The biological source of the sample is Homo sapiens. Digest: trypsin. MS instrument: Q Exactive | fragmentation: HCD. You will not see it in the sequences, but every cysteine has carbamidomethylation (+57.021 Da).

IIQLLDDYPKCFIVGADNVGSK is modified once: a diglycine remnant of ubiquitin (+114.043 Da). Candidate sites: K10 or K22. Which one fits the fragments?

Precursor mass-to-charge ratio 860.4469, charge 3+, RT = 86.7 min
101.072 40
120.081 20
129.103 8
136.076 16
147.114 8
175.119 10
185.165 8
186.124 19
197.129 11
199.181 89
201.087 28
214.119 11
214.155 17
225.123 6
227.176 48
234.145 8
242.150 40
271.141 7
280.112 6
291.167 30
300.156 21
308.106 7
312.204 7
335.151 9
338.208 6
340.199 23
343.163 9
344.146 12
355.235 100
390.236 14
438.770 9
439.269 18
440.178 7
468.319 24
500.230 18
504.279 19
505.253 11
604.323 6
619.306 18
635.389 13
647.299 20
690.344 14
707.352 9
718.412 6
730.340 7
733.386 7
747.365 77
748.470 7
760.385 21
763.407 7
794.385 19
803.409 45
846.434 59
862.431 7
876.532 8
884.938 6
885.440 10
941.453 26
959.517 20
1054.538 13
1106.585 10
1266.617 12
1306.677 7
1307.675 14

It is on K10, making the peptide IIQLLDDYPK[GG]CFIVGADNVGSK. Modification at K10 explains y3 at 291.167, y8 at 747.365 and y9 at 846.434; modification at K22 does not.

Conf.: secure, 99%
Peaks accounted for:
| m/z | ion |
|---|---|
| 355.24 | b3 |
| 199.18 | a2 |
| 747.37 | y8 |
| 846.43 | y9 |
| 227.18 | b2 |
| 803.41 | y14^2+ |
| 101.07 | Q immonium |
| 242.15 | int. IQ |
| 291.17 | y3 |
| 468.32 | b4 |
| 340.20 | int. PK[GG] |
| 760.39 | int. PK[GG]CFI |
| 647.30 | int. PK[GG]CF |
| 959.52 | y10 |
| 120.08 | F immonium |
| 504.28 | y5 |
| 186.12 | int. NV-CO |
| 619.31 | y6 |
| 500.23 | int. PK[GG]C |
| 214.16 | int. IQ-CO |
| 136.08 | Y immonium |
| 390.24 | y4 |
| 690.34 | y7 |
| 344.15 | int. LDD |
| 1266.62 | y12 |
| 214.12 | int. NV |
| 1106.59 | y11 |
| 885.44 | y15^2+ isotope |
| 343.16 | int. VGAD |
| 234.15 | y2 |
| 129.10 | y1-H2O |
| 147.11 | y1 |
| 730.34 | y8-NH3 |
| 308.11 | int. CF |
| 271.14 | int. NVG |
| 312.20 | int. PK[GG]-CO |
| 338.21 | b3-NH3 |
| 884.94 | y15^2+ |
| 280.11 | int. CF-CO |